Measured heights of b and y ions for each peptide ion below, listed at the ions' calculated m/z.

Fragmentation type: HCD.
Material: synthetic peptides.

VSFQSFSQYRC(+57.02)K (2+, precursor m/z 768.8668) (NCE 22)
> 307.143 <13> <y2>
> 463.245 <9> <y3>
> 602.282 <33> <y9++>
> 626.308 <30> <y4>
> 675.817 <100> <y10++>
> 695.814 <9> <b11++>
> 719.333 <62> <y11++>
> 754.366 <11> <y5>
> 841.398 <47> <y6>
> 988.467 <33> <y7>
> 1075.499 <79> <y8>
> 1203.557 <10> <y9>
> 1230.590 <14> <b10>

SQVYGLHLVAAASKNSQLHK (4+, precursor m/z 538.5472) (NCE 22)
> 147.113 <1> <y1>
> 216.098 <29> <b2>
> 284.172 <1> <y2>
> 315.166 <7> <b3>
> 363.698 <1> <y6++>
> 393.201 <1> <b7++>
> 449.743 <1> <b8++>
> 475.933 <1> <b14+++>
> 478.230 <1> <b4>
> 499.277 <1> <b9++>
> 501.951 <1> <y14+++>
> 534.795 <18> <b10++>
> 539.646 <1> <y15+++>
> 542.299 <1> <y10++>
> 558.653 <8> <y16+++>
> 570.314 <1> <b11++>
> 577.817 <3> <y11++>
> 613.008 <41> <y17+++>
> 627.352 <3> <y12++>
> 646.030 <100> <y18+++>
> 669.025 <1> <b19+++>
> 683.894 <2> <y13++>
> 688.716 <1> <y19+++>
> 726.389 <1> <y6>
> 752.423 <1> <y14++>
> 837.476 <2> <y16++>
> 919.008 <1> <y17++>

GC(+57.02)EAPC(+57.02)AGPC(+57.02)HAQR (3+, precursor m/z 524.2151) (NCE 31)
> 175.119 <6> <y1>
> 218.059 <17> <b2>
> 347.102 <9> <b3>
> 384.682 <3> <y6++>
> 418.139 <5> <b4>
> 528.727 <11> <y9++>
> 577.253 <100> <y10++>
> 612.772 <26> <y11++>
> 677.293 <18> <y12++>
> 757.308 <5> <y13++>
> 768.357 <7> <y6>
> 825.378 <10> <y7>
> 896.416 <9> <y8>
> 1056.446 <5> <y9>

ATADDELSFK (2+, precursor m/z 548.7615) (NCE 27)
> 147.113 <3> <y1>
> 173.092 <47> <b2>
> 244.129 <1> <b3>
> 294.181 <5> <y2>
> 359.156 <2> <b4>
> 381.213 <12> <y3>
> 427.201 <1> <y7++>
> 462.719 <5> <y8++>
> 474.183 <1> <b5>
> 494.297 <6> <y4>
> 513.243 <14> <y9++>
> 603.226 <1> <b6>
> 623.340 <7> <y5>
> 716.310 <1> <b7>
> 738.367 <17> <y6>
> 853.394 <45> <y7>
> 924.431 <100> <y8>
> 950.410 <1> <b9>
> 1025.479 <6> <y9>

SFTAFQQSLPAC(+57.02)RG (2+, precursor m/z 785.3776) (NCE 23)
> 232.140 <3> <y2>
> 235.108 <7> <b2>
> 336.155 <8> <b3>
> 392.171 <4> <y3>
> 407.193 <8> <b4>
> 444.721 <1> <y8++>
> 463.208 <3> <y4>
> 508.751 <2> <y9++>
> 554.261 <6> <b5>
> 560.261 <100> <y5>
> 582.285 <4> <y10++>
> 617.803 <1> <y11++>
> 668.327 <5> <y12++>
> 673.345 <13> <y6>
> 682.320 <4> <b6>
> 741.862 <1> <y13++>
> 747.862 <1> <b13++>
> 760.377 <28> <y7>
> 810.378 <6> <b7>
> 888.436 <23> <y8>
> 897.410 <4> <b8>
> 1010.494 <5> <b9>
> 1016.494 <23> <y9>
> 1163.563 <15> <y10>
> 1178.584 <1> <b11>
> 1234.600 <6> <y11>
> 1335.647 <3> <y12>
> 1338.615 <1> <b12>

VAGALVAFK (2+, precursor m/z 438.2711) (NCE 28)
> 147.113 <4> <y1>
> 171.113 <33> <b2>
> 228.134 <7> <b3>
> 289.189 <1> <y5++>
> 294.181 <11> <y2>
> 299.171 <4> <b4>
> 324.708 <1> <y6++>
> 353.218 <1> <y7++>
> 365.218 <19> <y3>
> 388.737 <1> <y8++>
> 412.255 <11> <b5>
> 464.287 <12> <y4>
> 511.324 <1> <b6>
> 577.371 <12> <y5>
> 582.361 <1> <b7>
> 648.408 <6> <y6>
> 705.429 <100> <y7>
> 776.466 <69> <y8>

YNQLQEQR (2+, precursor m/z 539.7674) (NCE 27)
> 175.119 <18> <y1>
> 278.114 <70> <b2>
> 280.643 <2> <y4++>
> 303.178 <31> <y2>
> 337.185 <1> <y5++>
> 401.214 <17> <y6++>
> 406.172 <48> <b3>
> 432.220 <54> <y3>
> 458.236 <21> <y7++>
> 519.256 <14> <b4>
> 560.279 <100> <y4>
> 647.315 <3> <b5>
> 673.363 <75> <y5>
> 776.357 <2> <b6>
> 801.421 <70> <y6>
> 904.416 <1> <b7>
> 915.464 <17> <y7>

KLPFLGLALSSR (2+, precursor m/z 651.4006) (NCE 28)
> 175.119 <1> <y1>
> 242.186 <18> <b2>
> 262.151 <1> <y2>
> 339.239 <1> <b3>
> 349.183 <3> <y3>
> 408.751 <1> <y8++>
> 462.267 <4> <y4>
> 482.285 <1> <y9++>
> 486.307 <1> <b4>
> 530.811 <100> <y10++>
> 533.304 <8> <y5>
> 587.353 <16> <y11++>
> 599.392 <4> <b5>
> 646.388 <4> <y6>
> 656.413 <1> <b6>
> 703.410 <25> <y7>
> 769.497 <1> <b7>
> 816.494 <15> <y8>
> 840.534 <1> <b8>
> 953.618 <1> <b9>
> 963.562 <6> <y9>
> 1060.615 <58> <y10>
> 1173.699 <3> <y11>

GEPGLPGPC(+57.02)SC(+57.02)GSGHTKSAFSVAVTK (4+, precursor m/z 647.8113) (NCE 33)
> 147.113 <11> <y1>
> 187.071 <17> <b2>
> 248.160 <30> <y2>
> 284.124 <3> <b3>
> 341.146 <8> <b4>
> 347.229 <8> <y3>
> 376.221 <1> <y7++>
> 418.266 <11> <y4>
> 454.230 <21> <b5>
> 517.334 <4> <y5>
> 519.303 <6> <y10++>
> 546.275 <3> <y16+++>
> 569.827 <2> <y11++>
> 604.366 <8> <y6>
> 613.270 <2> <b19+++>
> 638.356 <2> <y12++>
> 660.980 <26> <y19+++>
> 666.867 <3> <y13++>
> 679.988 <11> <y20+++>
> 710.383 <4> <y14++>
> 712.338 <100> <y21+++>
> 738.894 <16> <y15++>
> 751.435 <6> <y7>
> 801.391 <3> <y24+++>
> 818.909 <9> <y16++>
> 822.472 <3> <y8>
> 862.425 <25> <y17++>
> 909.504 <11> <y9>
> 942.441 <7> <y18++>
> 990.967 <5> <y19++>
> 1019.478 <7> <y20++>
> 1037.599 <4> <y10>
> 1068.004 <6> <y21++>
> 1138.647 <4> <y11>